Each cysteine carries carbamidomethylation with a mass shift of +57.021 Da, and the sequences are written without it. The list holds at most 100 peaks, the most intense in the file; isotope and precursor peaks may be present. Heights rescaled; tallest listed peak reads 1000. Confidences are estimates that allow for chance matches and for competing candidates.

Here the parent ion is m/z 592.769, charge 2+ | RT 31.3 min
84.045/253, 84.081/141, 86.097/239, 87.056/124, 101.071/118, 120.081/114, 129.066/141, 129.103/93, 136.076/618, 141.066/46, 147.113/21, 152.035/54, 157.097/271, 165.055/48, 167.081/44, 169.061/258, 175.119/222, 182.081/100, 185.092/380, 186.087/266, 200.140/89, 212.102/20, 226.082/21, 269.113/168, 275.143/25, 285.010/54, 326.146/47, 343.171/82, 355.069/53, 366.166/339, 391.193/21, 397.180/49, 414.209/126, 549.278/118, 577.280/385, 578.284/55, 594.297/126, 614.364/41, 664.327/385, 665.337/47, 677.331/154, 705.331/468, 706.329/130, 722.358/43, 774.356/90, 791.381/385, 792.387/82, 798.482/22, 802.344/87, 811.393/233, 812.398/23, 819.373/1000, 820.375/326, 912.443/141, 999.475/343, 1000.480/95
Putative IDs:
- ARDAYQNPSY: 99%
Formula: C51H73N15O18 | Explained intensity: 55% | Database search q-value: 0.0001 | Measured neutral mass: 1183.523 Da
Annotation:
mz,ion
182.081,y1
269.113,y2
366.166,y3
343.171,b3
414.209,b4
705.331,b6
819.373,b7
326.146,b3-NH3
397.180,b4-NH3
802.344,b7-NH3
791.381,a7
157.097,int(PS-CO)
167.081,int(PS-H2O)
185.092,int(PS)
212.102,int(NP)
84.045,Q-NH3 immonium
87.056,N immonium
101.071,Q immonium
136.076,Y immonium
706.329,b6+i
792.387,a7+i
820.375,b7+i

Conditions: Organism of origin: Arabidopsis thaliana. The sample: strain: Col-0; material: roots; treatment: naphthyl acetic acid; dose: 5 µM; time: 3 days after treatment (17 days growth); medium: 0.3x Murashige and Skoog, 1% sucrose, liquid; extract: anti-GFP co-immunoprecipitation of crosslinked microsomes. The proteins were cleaved with trypsin. Note that the instrument was Q Exactive.